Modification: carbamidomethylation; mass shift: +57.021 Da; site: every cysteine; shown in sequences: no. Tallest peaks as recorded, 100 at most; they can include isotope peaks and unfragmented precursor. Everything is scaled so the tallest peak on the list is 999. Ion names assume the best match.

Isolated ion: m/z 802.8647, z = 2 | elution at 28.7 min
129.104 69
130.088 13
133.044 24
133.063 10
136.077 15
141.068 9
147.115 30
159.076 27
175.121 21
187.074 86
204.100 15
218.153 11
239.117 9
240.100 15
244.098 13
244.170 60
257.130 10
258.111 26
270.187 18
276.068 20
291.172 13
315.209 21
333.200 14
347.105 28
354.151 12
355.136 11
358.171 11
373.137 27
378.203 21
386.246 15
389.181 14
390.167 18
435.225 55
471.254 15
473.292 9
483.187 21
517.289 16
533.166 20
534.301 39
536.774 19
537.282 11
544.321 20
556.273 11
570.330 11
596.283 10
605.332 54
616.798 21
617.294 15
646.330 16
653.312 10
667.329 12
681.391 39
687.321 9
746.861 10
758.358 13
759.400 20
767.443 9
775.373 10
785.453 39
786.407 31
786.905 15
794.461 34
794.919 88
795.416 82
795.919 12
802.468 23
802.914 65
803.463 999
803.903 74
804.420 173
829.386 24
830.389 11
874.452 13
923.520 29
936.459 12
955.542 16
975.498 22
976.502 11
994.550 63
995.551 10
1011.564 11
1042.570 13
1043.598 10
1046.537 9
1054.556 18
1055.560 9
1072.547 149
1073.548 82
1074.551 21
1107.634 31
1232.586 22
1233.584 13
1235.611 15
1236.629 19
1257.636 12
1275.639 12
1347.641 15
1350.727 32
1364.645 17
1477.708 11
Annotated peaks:
y1 +K	147.115
y2 +P	244.170
y3 +A	315.209
y4 +A	386.246
y5 +M	517.289
y6 +E	646.330
y7 +L	759.400
y8 +D	874.452
y9 +T	975.498
y10 +P	1072.547
y10(2+)	536.774
y11 +C	1232.586
y11(2+)	616.798
b2 +GE	187.074
b3 +A	258.111
b4 +D	373.137
b5 +C	533.166
y1-H2O	129.104
y1-NH3	130.088
y10-H2O	1054.556
b3-H2O	240.100
b4-H2O	355.136
a2	159.076
int ADC	347.105
immonium C(cam)	133.044
y11(2+) isotope	617.294
y9 isotope	976.502
y10-H2O isotope	1055.560
y10 isotope	1073.548
y10 2nd isotope	1074.551
y11 isotope	1233.584
Sequence: GEADCPTDLEMAAPK [almost certain, 99%]
Precursor error: +18.1 ppm
Matched intensity: 26%
Backbone bonds with an ion: 13 of 14
Taxon: Homo sapiens
Measured neutral mass: 1603.715 Da
Termini: one end was not made by the enzyme
Residues the ladder does not order: G1-E2

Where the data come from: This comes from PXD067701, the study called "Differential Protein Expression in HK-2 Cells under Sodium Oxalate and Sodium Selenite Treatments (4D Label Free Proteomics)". Sample from Homo sapiens. Sample details: strain: HK-2; material: cells. The proteins underwent trypsin digestion. Data were collected with HCD fragmentation on Q Exactive.